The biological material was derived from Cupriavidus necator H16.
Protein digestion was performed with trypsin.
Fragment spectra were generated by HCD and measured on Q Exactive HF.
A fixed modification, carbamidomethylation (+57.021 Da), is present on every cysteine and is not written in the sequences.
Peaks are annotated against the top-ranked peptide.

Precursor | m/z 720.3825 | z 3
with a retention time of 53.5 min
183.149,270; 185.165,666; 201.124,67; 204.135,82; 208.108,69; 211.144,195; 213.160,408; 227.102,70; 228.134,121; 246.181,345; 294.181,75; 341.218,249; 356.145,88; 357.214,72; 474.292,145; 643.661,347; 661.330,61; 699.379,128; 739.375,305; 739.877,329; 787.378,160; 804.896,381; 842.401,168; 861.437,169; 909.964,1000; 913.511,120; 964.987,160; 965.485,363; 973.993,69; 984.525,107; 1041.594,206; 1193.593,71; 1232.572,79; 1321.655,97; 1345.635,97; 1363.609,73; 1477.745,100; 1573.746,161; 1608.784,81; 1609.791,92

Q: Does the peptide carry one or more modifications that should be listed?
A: Modifications to report: none.

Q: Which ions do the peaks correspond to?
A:
| m/z | ion |
|---|---|
| 246.181 | y2 |
| 474.292 | y4 |
| 1193.593 | y9 |
| 1321.655 | y10 |
| 661.330 | y10++ |
| 1477.745 | y12 |
| 739.375 | y12++ |
| 1608.784 | y13 |
| 804.896 | y13++ |
| 861.437 | y14++ |
| 909.964 | y15++ |
| 973.993 | y16++ |
| 213.160 | b2 |
| 341.218 | b3 |
| 357.214 | y3-H2O |
| 964.987 | y16-H2O++ |
| 965.485 | y16-NH3++ |
| 185.165 | a2 |
| 183.149 | internal PI-CO |
| 211.144 | internal PI |
| 228.134 | internal VQ |
| 739.877 | y12++ isotope |
| 1609.791 | y13 isotope |

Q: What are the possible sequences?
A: IVQPIMGVQFWRDDVEVK (99%)

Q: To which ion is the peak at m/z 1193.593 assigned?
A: At m/z 1193.593: y9, corresponding to the last 9 residues (FWRDDVEVK), charge 1+.

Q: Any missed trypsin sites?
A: The count is 1, after R12.

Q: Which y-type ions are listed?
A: y2, y4, y9, y10, y12, y13, y14, y15 and y16.

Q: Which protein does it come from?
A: Argininosuccinate synthase (argG, Q0JY61), residues 216 to 233.